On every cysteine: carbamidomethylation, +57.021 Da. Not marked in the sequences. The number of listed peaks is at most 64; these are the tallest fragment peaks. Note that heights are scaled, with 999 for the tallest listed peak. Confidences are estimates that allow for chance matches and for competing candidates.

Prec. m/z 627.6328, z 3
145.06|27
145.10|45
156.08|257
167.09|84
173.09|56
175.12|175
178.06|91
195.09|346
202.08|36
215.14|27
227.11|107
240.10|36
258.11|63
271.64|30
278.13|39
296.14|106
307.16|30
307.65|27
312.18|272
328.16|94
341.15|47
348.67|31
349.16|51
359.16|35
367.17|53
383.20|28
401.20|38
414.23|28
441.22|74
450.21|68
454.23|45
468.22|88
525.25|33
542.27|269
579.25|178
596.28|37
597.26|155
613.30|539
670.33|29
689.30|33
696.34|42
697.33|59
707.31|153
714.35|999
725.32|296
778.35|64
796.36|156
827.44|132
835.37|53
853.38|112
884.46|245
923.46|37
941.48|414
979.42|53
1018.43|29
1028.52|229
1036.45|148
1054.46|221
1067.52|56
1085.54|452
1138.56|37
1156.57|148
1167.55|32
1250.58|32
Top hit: GHTATEQAGSGGLTATEHR
How sure: 99%
Next best: n/a
Chemical formula: C75H121N27O30
Monoisotopic mass: 1879.8773 Da
Matched intensity: 88%
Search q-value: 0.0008
Species: Streptomyces rimosus
Order not shown by the fragments: G1-H2
Ions assigned: 145.06: int(GS); 145.10: int(TA-CO); 167.09: a2; 173.09: int(TA); 175.12: y1; 195.09: b2; 202.08: int(GSG); 215.14: int(LT); 271.64: y4++; 278.13: b3-H2O; 296.14: b3; 307.16: y5++; 312.18: y2; 341.15: int(TEQ-H2O); 348.67: y6-H2O++; 349.16: b4-H2O; 359.16: int(TEQ); 367.17: b4; 414.23: y7++; 441.22: y3; 450.21: b5-H2O; 468.22: b5; 542.27: y4; 579.25: b6-H2O; 596.28: y5-NH3; 597.26: b6; 613.30: y5; 696.34: y6-H2O; 697.33: y6-NH3; 707.31: b7-H2O; 714.35: y6; 725.32: b7; 778.35: b8-H2O; 796.36: b8; 827.44: y7; 835.37: b9-H2O; 853.38: b9; 884.46: y8; 941.48: y9; 979.42: b11-H2O; 1028.52: y10; 1036.45: b12-H2O; 1054.46: b12; 1067.52: y11-H2O; 1085.54: y11; 1138.56: y12-H2O; 1156.57: y12; 1167.55: b13; 1250.58: b14-H2O

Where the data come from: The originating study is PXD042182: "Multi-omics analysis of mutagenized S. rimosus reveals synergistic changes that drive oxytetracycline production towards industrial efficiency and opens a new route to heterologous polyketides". The sample comes from Streptomyces rimosus subsp. rimosus. Multi-omics comparison of wild-type Streptomyces rimosus with a classical-mutagenesis oxytetracycline hyperproducer, and a derivative in which the oxytetracycline cluster was deleted, grown in mannitol minimal medium. Label-free proteomes were taken during the oxytetracycline production phase (24 h) in biological triplicates. The runs here are MaxQuant peak-list partitions that each contain spectra from all samples. The sample: material: cells. Peptides were generated by digestion with trypsin. The spectra were recorded on Q Exactive HF. Note that fragments of known charge are reported as if singly charged.